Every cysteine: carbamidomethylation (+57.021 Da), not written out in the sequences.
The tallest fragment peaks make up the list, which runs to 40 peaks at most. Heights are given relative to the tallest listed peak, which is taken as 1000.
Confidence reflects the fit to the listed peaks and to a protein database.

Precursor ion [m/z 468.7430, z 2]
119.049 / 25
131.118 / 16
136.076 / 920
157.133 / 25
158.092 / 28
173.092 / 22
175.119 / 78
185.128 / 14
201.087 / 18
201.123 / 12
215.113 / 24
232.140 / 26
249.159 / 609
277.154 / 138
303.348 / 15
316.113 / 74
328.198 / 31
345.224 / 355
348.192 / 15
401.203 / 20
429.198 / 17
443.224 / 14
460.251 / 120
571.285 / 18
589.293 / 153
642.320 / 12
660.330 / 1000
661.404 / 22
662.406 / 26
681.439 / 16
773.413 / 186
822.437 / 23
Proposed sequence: YLAEDLGR (very strong)
Molecular formula: C41H65N11O14; Theoretical neutral mass: 935.4712 Da; Mass error: +0.2 ppm; Cleavages seen: 7 of 7; Observed mass: 935.471 Da; Order not fixed by the main ion series: none
What each peak is: imm Y 136.076, int(LA-CO) 157.133, y(1)-NH3 158.092, int(AE-CO) 173.092, y(1) 175.119, int(LA) 185.128, int(AE) 201.087, y(2)-NH3 215.113, y(2) 232.140, a(2) 249.159, b(2) 277.154, int(AED) 316.113, y(3)-NH3 328.198, y(3) 345.224, b(3) 348.192, int(LAED) 429.198, y(4)-NH3 443.224, y(4) 460.251, y(5)-H2O 571.285, y(5) 589.293, y(6)-H2O 642.320, y(6) 660.330, y(7) 773.413

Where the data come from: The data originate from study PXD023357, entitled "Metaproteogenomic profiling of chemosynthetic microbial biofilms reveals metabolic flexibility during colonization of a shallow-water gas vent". Experimental condition: organism: microbial mat metagenome (Epsilon- and Gammaproteobacteria); material: filamentous microbial biofilm; setting: shallow-water marine gas vent, about 3 m depth; extract: total protein, Laemmli buffer and urea, in-gel trypsin digest; method: label-free nanoLC-MS/MS, C18, Q Exactive HF, data-dependent acquisition. Protein cleavage by trypsin.